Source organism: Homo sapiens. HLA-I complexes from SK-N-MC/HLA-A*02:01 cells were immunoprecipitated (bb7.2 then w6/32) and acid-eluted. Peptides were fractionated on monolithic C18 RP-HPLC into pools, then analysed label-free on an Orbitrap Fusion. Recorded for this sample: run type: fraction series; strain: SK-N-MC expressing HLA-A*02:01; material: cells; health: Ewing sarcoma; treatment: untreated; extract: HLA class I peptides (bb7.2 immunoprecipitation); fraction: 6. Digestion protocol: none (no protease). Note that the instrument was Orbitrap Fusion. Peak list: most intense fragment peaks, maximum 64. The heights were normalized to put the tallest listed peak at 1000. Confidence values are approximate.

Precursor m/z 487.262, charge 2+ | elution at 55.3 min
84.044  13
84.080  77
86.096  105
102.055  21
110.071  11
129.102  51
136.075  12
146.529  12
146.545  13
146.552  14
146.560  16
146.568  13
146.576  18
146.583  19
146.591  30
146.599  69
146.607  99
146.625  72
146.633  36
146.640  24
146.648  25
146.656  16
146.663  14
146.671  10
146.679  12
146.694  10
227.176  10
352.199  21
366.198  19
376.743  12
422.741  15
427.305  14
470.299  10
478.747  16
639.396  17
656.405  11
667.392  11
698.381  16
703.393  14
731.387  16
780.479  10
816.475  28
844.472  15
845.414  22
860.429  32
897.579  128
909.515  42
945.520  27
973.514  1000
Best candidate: KM(+15.99)NNIAVPA [tentative]
Measured neutral mass: 972.509 Da
Ion assignments:
973.514,p
86.096,immonium L/I
84.080,immonium K-NH3
845.414,y8
478.747,p-NH3²⁺
698.381,y7
470.299,y5